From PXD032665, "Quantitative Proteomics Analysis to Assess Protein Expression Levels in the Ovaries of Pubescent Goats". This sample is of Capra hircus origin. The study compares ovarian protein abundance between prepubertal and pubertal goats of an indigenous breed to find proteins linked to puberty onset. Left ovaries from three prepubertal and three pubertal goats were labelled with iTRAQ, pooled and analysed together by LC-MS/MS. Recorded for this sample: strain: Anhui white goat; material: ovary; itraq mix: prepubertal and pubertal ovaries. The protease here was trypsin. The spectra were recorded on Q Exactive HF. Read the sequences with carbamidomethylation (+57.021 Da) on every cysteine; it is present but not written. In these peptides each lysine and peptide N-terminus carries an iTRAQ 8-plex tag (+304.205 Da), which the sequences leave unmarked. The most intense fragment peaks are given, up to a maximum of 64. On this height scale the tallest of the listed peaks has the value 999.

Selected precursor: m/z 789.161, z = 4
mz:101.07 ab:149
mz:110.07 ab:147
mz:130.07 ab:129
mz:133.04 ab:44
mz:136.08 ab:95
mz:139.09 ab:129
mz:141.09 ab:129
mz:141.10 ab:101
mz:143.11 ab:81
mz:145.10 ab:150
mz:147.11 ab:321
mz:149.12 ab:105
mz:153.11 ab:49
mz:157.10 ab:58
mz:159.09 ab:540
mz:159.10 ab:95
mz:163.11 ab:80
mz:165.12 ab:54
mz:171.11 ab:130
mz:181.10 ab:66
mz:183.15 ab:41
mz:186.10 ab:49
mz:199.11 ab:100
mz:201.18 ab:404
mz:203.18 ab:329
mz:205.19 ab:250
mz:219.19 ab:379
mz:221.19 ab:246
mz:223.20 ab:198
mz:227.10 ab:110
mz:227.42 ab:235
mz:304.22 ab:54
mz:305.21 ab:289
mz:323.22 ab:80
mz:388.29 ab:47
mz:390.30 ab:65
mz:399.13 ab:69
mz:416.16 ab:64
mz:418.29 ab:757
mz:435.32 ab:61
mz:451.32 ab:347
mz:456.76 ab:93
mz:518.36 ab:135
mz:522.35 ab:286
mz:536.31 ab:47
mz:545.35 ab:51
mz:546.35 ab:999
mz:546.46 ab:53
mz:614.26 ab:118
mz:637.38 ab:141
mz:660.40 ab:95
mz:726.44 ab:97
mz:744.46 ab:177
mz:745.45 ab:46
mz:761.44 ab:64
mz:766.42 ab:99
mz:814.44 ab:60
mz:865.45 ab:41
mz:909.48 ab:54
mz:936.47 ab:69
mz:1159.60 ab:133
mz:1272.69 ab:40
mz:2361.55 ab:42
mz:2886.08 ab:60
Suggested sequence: LQPTWNDLGDKYNSM[+15.9949]EDAK (99%)
Chemical formula: C117[13C]21H217N34[15N]3O44S; Calculated monoisotopic mass: 3152.6216 Da; Intensity explained: 43%; Backbone bonds with an ion: 9 of 18; Measured neutral mass: 3152.615 Da; Order taken from the database: P3-T4, W5-D7, G9-M15
Peak identities:
- y1, 451.32
- y2, 522.35
- y3, 637.38
- y4, 766.42
- b1, 418.29
- b2, 546.35
- b4, 744.46
- b7, 1159.60
- b8, 1272.69
- b4-H2O, 726.44
- a1, 390.30
- a2, 518.36
- int PTWND, 614.26
- imm Q, 101.07
- imm Y, 136.08
- imm W, 159.09